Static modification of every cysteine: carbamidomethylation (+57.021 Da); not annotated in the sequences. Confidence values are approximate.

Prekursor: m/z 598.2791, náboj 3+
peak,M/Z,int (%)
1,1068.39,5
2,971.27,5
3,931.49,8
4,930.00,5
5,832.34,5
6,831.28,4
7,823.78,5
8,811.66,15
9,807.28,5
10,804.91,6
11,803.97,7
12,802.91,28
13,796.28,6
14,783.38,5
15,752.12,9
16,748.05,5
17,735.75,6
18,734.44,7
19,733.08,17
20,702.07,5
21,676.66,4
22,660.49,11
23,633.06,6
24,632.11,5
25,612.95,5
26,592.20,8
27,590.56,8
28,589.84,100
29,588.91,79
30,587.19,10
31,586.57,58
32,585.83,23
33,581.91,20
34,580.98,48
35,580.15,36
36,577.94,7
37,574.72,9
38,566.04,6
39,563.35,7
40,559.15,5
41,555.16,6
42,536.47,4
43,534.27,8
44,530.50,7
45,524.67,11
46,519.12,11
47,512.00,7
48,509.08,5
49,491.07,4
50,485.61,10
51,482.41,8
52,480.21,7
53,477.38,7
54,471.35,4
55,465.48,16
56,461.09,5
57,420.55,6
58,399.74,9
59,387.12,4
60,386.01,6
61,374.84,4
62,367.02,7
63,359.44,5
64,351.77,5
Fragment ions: y4 = 461.09 | y9^2 = 482.41 | y11^2 +SQ = 589.84 | y15^2 = 811.66 | b9 = 931.49 | y15-H2O^2 = 802.91 | b11^2 or y11-H2O^2 = 580.98
Top hit: AVTEDVSQTETGNANEK
P(correct): 98%
Modified residues: none | Chemical formula: C71H117N21O33 | Error: +1.8 ppm | Explained intensity: 27% | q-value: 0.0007 | Protein: S1 motif domain-containing protein (KP509_32G048200, A0A8T2QT36) | Position in protein: 558-574 | Precursor neutral mass: 1791.815 Da | Residues whose order the peaks leave open: A1-V2, T3-V6, S7-Q8, E10-N13, A14-K17

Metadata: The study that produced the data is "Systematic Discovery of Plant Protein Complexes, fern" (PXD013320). The biological material was derived from Ceratopteris richardii. Recorded for this sample: run type: fraction series; material: frond extract; extract: native extract, size exclusion chromatography. The protein sample was treated with trypsin for digestion. Which instrument? Orbitrap Fusion. Fragment m/z values are accurate only to about 0.5.